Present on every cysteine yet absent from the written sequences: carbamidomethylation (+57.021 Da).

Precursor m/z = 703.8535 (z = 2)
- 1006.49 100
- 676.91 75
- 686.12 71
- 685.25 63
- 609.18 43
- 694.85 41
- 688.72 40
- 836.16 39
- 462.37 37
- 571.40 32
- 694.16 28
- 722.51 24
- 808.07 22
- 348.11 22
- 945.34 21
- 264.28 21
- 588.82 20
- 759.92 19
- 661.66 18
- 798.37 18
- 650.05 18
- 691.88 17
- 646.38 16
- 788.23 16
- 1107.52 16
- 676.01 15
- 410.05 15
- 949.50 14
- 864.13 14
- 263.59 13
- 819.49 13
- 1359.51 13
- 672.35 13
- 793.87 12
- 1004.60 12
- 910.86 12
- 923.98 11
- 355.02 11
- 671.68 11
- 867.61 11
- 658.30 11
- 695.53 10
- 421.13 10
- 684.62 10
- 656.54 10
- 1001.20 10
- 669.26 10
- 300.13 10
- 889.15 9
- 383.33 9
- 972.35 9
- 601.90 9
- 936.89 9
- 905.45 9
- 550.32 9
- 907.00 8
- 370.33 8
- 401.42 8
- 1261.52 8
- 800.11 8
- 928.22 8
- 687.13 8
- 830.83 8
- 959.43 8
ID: DPSTGLNLFNSNK (prob. 0.99)
Molecular formula: C60H95N17O22
Share of listed intensity explained: 41%
Cleavages seen: 9 of 12
Protein match: Oligopeptide ABC transporter, substrate binding protein (oppA, F9UN51)
Order not fixed by the main ion series: P2-S3, S11-K13
What each peak is: 348.11 -> y3 +SNK | 462.37 -> y4 +N | 609.18 -> y5 +F | 722.51 -> y6 +L | 836.16 -> y7 +N | 949.50 -> y8 +L | 1006.49 -> y9 +G | 1107.52 -> y10 +T | 646.38 -> y12²⁺ +PS | 300.13 -> b3 +DPS | 571.40 -> b6 +TGL | 685.25 -> b7 +N | 798.37 -> b8 +L | 945.34 -> b9 +F | 928.22 -> b9-NH3 | 694.85 -> prec-H2O²⁺

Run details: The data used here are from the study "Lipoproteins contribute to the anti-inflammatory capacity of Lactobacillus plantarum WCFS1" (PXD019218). The sample under study is from Lactiplantibacillus plantarum WCFS1. Conditions of this sample: strain: WCFS1; material: culture supernatant proteins; medium: chemically defined medium; extract: TCA precipitation, SDS-PAGE gel slices; genotype: lgt deletion mutant; fraction: gel slice 5. Digest: trypsin. MS/MS on LTQ Orbitrap, fragmentation by CID. Expect fragment mass errors of up to 0.5 m/z.